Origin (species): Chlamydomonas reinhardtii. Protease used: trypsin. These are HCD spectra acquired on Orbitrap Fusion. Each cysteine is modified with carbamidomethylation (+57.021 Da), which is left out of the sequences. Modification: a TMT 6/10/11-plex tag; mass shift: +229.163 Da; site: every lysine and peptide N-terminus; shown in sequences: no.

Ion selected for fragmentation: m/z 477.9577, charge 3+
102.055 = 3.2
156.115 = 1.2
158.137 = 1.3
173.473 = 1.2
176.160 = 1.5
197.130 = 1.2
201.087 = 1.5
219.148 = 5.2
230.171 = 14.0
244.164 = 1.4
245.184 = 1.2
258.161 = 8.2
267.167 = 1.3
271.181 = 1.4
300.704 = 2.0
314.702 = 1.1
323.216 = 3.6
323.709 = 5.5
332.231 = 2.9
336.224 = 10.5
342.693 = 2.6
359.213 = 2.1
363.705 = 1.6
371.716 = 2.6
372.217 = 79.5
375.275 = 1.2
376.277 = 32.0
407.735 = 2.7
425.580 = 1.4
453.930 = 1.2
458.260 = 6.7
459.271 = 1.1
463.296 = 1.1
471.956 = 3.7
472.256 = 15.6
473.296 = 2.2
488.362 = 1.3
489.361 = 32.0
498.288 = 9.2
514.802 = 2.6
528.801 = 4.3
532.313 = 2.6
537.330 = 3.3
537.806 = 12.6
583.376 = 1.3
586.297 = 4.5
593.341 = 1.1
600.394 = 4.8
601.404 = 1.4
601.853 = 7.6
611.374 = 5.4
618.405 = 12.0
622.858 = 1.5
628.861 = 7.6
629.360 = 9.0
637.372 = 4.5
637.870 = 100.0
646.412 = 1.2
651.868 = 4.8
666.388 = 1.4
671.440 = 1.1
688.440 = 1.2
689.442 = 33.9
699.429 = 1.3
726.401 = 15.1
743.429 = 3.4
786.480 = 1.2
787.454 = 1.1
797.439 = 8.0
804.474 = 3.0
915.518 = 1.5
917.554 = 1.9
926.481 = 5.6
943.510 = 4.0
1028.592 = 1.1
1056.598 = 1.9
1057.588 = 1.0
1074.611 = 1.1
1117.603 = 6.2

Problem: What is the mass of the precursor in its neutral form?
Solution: Subtract 1.00728 from the m/z and multiply the result by 3: 1430.851 Da.

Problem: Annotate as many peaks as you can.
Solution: {"376.277": "y(1)+", "489.361": "y(2)+", "245.184": "y(2)++", "618.405": "y(3)+", "689.442": "y(4)+", "804.474": "y(5)+", "917.554": "y(6)+", "537.330": "y(7)++", "359.213": "b(1)+", "258.161": "b(2)++", "314.702": "b(3)++", "743.429": "b(4)+", "372.217": "b(4)++", "407.735": "b(5)++", "943.510": "b(6)+", "472.256": "b(6)++", "1056.598": "b(7)+", "528.801": "b(7)++", "600.394": "y(3)-H2O+", "300.704": "y(3)-H2O++", "498.288": "b(2)-NH3+", "611.374": "b(3)-NH3+", "726.401": "b(4)-NH3+", "363.705": "b(4)-NH3++", "797.439": "b(5)-NH3+", "926.481": "b(6)-NH3+", "915.518": "a(6)+", "1028.592": "a(7)+", "471.956": "prec-H2O+++", "201.087": "int(AE)", "102.055": "immonium E", "230.171": "intact tag"}

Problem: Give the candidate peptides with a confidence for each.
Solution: ERLDAELK (prob. 99%)

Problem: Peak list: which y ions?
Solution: y1, y2, y3, y4, y5, y6 and y7.

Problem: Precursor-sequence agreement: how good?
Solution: +1.0 ppm, based on a calculated m/z of 477.9572.